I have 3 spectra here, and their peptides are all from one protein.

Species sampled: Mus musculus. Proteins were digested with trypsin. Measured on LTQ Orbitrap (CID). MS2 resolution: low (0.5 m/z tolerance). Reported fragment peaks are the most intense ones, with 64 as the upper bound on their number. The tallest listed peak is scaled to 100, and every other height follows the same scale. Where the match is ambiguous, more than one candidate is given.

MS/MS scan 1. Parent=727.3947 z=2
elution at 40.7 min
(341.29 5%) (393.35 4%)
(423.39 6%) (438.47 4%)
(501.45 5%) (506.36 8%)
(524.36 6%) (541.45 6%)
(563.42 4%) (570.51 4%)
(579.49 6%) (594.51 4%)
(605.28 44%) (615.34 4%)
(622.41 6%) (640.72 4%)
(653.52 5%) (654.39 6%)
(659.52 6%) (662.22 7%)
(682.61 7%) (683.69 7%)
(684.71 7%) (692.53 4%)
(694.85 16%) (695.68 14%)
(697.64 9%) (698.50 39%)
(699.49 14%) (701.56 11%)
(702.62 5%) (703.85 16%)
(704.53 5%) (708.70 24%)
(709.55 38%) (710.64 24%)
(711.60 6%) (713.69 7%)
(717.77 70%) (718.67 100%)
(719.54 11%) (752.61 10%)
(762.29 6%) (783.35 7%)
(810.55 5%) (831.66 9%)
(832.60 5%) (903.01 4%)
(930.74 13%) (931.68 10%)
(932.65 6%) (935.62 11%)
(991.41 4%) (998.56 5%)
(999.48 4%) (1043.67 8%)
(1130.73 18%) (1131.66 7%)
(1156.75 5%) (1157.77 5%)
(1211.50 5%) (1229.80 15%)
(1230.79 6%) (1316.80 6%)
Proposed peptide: HSVSIVESNLGVGR
Estimated probability: 0.99
Competing matches: none
Fragment assignments: precursor-H2O++ 718.67 | b6-H2O 605.28 | y11 1130.73 | y12 1229.80 | y9 930.74 | b9-H2O 935.62 | b7 752.61 | y9 isotope 931.68 | y8 831.66 | y10 1043.67 | b5-H2O 506.36 | y11 isotope 1131.66 | y13 1316.80 | y12 isotope 1230.79 | b5 524.36 | y8 isotope 832.60 | y5 501.45 | b4-H2O 393.35

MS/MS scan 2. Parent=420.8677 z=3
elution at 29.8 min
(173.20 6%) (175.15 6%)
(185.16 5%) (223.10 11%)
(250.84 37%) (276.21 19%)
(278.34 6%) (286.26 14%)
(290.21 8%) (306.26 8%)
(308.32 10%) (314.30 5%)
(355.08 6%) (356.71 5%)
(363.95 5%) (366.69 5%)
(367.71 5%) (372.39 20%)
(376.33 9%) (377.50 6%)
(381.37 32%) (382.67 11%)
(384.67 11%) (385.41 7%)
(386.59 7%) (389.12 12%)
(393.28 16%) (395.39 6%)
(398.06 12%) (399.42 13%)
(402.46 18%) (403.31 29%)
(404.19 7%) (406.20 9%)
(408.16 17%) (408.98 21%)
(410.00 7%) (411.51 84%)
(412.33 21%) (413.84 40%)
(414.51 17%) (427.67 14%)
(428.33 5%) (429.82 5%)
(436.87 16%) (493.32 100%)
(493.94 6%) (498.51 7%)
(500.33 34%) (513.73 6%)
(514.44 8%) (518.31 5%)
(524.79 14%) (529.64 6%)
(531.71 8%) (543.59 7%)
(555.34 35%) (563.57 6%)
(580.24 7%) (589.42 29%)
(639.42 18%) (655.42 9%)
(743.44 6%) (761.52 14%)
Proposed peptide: DC(+57.02)LEKDPIDR
Estimated probability: 0.99
Competing matches: none
Fragment assignments: y8++ 493.32 | y4++ 250.84 | y4 500.33 | b6++ 381.37 | y3 403.31 | y6++ or b6-H2O++ 372.39 | b2 276.21 | y7++ 436.87 | b6 761.52 | b3 389.12 | y5++ 308.32 | y2 290.21 | y3-H2O 385.41 | y3 isotope 404.19 | y1 175.15 | b4 518.31 | b7++ 429.82

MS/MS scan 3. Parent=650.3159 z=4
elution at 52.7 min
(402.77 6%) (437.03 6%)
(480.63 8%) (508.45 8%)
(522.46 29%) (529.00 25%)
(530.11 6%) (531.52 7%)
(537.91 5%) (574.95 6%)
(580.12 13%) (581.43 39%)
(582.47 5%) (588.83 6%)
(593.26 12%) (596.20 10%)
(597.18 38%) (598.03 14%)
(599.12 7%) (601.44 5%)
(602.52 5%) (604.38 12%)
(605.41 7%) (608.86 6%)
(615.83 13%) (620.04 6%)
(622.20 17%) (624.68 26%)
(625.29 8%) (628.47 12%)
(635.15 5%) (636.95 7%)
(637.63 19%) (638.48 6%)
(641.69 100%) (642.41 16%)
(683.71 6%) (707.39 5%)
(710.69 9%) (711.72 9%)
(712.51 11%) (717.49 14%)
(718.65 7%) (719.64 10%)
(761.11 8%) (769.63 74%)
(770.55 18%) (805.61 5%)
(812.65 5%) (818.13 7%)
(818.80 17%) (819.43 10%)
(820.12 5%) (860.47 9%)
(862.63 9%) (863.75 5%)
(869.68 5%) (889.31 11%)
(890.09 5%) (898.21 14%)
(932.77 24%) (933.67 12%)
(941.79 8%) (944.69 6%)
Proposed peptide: KGYALALSGTVDNFSDSGHSEISSR
Estimated probability: 0.99
Competing matches: none
Fragment assignments: y14++ 769.63 | y11++ 581.43 | y15++ 818.80 | b7 717.49 | y17++ 898.21 | b6 604.38 | b14++ 719.64 | b7 isotope 718.65 | b12++ 588.83

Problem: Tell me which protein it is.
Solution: Rap guanine nucleotide exchange factor 2 (Rapgef2, Q8CHG7).

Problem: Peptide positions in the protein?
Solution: DCLEKDPIDR (109-118), KGYALALSGTVDNFSDSGHSEISSR (1126-1150), HSVSIVESNLGVGR (1174-1187).

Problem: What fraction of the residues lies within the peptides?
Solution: Together they cover 49 out of 1496 residues (3%).